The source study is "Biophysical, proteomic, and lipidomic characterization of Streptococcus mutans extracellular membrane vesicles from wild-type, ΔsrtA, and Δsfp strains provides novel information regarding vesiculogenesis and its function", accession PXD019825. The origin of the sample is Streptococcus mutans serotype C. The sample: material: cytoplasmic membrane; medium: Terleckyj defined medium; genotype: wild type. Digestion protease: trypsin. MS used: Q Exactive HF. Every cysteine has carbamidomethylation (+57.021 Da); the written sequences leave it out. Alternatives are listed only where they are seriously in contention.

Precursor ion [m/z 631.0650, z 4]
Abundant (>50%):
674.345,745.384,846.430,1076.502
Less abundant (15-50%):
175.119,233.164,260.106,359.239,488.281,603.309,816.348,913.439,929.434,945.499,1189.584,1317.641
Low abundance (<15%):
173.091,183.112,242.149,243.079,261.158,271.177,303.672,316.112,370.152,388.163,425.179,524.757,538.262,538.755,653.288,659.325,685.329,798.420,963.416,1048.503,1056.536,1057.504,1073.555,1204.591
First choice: FLASHELDYIQMQVTAADEALR (very strong, 99%)
Chemical formula: C111H173N29O36S; Calculated mass: 2520.2319 Da; Error: -0.4 ppm; Matched intensity: 87%; Bonds covered: 15 of 21; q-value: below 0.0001; Species: Streptococcus mutans; Measured neutral mass: 2520.231 Da; Residues the ladder does not order: F1-L2, A3-E6, L7-D8, A20-L21
Identified fragments:
173.091 int(TA)
175.119 y1
233.164 a2
242.149 int(IQ)
260.106 int(QM)
261.158 b2
271.177 y2-17
316.112 int(ADE)
359.239 y3
388.163 int(QMQ)
425.179 int(ASHE)
488.281 y4
538.755 b9^2
603.309 y5
659.325 b11^2
674.345 y6
685.329 b6
745.384 y7
846.430 y8
913.439 b8
945.499 y9
1048.503 a9
1056.536 y10-17
1073.555 y10
1076.502 b9
1189.584 b10
1204.591 y11
1317.641 b11